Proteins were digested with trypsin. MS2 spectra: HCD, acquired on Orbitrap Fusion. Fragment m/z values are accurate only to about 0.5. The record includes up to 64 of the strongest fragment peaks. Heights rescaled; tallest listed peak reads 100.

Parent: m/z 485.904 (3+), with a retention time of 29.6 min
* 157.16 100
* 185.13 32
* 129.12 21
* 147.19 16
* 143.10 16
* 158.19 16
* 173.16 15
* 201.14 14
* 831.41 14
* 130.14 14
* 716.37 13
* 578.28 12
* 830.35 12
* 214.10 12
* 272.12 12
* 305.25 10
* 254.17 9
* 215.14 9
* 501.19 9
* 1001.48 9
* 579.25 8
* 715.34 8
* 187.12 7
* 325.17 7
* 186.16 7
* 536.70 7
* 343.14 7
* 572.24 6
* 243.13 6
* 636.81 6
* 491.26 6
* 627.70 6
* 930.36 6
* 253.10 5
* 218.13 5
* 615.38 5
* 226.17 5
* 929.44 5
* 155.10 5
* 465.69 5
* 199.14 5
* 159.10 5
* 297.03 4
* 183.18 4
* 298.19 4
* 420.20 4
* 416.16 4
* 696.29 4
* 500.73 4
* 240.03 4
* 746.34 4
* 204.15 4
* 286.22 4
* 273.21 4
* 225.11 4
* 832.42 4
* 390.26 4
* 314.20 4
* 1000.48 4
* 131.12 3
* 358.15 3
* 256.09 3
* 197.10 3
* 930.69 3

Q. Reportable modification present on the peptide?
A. Modifications to report: none.

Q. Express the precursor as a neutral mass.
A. Taking the proton mass 1.00728 off the m/z and then multiplying by 3 gives 1454.690 Da.

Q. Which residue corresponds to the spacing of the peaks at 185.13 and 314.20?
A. Difference 129.07, in line with glutamate (E) (residue mass 129.04).

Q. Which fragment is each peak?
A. y1 +K at 147.19, y2 +A at 218.13, y3 +S at 305.25, y4 +D at 420.20, y5 +A at 491.26, y6 +S at 578.28, y7 +H at 715.34, y8 +D at 830.35, y9 +V at 929.44, y10 +A at 1000.48, y10^2 at 501.19, b2 +AL at 185.13, b3 +E at 314.20, y1-18 at 129.12, y2-17 at 201.14, a2 at 157.16, a3 at 286.22

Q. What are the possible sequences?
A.
* ALEAAAVDHSADSAK 0.99

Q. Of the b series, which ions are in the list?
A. b2 and b3.

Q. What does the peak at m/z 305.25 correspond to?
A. m/z 305.25, ion y3, the last 3 residues (SAK), charge 1+.

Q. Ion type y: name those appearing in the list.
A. y1, y2, y3, y4, y5, y6, y7, y8, y9 and y10.